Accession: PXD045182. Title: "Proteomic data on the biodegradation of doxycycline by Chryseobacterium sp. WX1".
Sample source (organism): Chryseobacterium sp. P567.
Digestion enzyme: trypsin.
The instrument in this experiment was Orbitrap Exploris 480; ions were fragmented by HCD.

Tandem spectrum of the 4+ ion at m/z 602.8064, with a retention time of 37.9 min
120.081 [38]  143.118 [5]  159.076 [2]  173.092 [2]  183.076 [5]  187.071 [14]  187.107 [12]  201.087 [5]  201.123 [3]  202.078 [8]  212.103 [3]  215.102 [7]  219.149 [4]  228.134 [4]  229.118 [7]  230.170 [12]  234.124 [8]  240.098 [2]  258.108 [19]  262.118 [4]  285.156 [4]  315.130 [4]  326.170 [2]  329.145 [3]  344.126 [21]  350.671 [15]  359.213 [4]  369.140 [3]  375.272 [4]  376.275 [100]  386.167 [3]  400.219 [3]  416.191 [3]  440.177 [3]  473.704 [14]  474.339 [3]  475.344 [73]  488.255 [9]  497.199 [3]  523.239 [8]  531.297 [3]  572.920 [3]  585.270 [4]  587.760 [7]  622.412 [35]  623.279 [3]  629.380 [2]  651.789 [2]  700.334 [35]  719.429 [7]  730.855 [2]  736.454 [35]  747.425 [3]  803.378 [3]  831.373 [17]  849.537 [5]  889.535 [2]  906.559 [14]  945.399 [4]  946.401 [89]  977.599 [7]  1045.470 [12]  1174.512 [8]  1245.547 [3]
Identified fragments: 376.275 y1 +K[+229.1629], 475.344 y2 +V, 622.412 y3 +F, 736.454 y4 +N, 849.537 y5 +L, 906.559 y6 +G, 977.599 y7 +A, 359.213 b1 +[+229.1629]-E, 488.255 b2 +E, 700.334 b4 +DP, 831.373 b5 +M, 946.401 b6 +D, 1045.470 b7 +V, 1174.512 b8 +E, 1245.547 b9 +A, 719.429 y4-NH3, 889.535 y6-NH3, 585.270 b3-H2O, 803.378 a5, 159.076 internal-GE-CO, 173.092 internal-EA-CO, 183.076 internal-EA-H2O, 187.071 internal-GE, 187.107 internal-DV-CO, 201.087 internal-EA, 201.123 internal-VE-CO, 215.102 internal-DV, 228.134 internal-LN, 229.118 internal-VE, 234.124 internal-NF-CO, 240.098 internal-EAG-H2O, 258.108 internal-EAG, 262.118 internal-NF, 285.156 internal-GLN, 315.130 internal-GEAG, 329.145 internal-AGEA, 344.126 internal-DPM, 120.081 Imm-F, 230.170 whole tag
Peptide call: [+229.1629]-EEDPMDVEAGEAGLNFVK[+229.1629] 0.99
Calculated monoisotopic mass: 2407.1983 Da; Error: -0.7 ppm; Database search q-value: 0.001; Neutral mass: 2407.196 Da; Residues the ladder does not order: D3-P4, G10-E11